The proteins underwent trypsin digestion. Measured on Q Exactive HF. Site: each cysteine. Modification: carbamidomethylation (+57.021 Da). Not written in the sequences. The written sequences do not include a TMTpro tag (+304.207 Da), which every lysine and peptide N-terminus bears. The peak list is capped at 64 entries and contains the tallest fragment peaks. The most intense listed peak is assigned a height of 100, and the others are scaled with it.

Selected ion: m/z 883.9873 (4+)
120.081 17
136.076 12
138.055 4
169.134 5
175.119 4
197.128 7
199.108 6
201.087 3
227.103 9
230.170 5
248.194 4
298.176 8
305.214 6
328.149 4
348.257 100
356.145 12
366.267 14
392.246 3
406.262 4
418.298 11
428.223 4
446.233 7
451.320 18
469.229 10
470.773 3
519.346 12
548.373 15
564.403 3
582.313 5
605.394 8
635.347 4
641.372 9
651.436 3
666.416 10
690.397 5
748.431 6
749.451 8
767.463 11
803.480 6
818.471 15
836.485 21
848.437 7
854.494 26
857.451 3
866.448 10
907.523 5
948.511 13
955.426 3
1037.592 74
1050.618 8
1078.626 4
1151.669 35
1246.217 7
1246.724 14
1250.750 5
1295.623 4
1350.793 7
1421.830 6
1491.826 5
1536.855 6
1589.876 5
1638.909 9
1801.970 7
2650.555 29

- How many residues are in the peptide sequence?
  Residues: 29.

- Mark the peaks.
  175.119,y1
690.397,y6
803.480,y7
470.773,y8 2+
1037.592,y9
1350.793,y12
1421.830,y13
1536.855,y14
406.262,b1
519.346,b2
666.416,b3
767.463,b4
854.494,b5
1050.618,b7
1151.669,b8
749.451,b4-H2O
836.485,b5-H2O
169.134,internal PV-CO
197.128,internal PV
199.108,internal TP
227.103,internal PE
298.176,internal PVT
328.149,internal TPE
356.145,internal PEE
469.229,internal PEEL
582.313,internal PEELL
120.081,imm. F
136.076,imm. Y
305.214,intact tag

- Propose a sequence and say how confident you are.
  - TIFTSPVTPEELLYTDATVIPHLMALLSR (0.99)

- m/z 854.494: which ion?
  m/z: 854.494 | Ion: b5 | Description: the first 5 residues (TIFTS), charge 1+

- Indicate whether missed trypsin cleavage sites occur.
  Missed cleavages: none.

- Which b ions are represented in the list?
  b1, b2, b3, b4, b5, b7 and b8.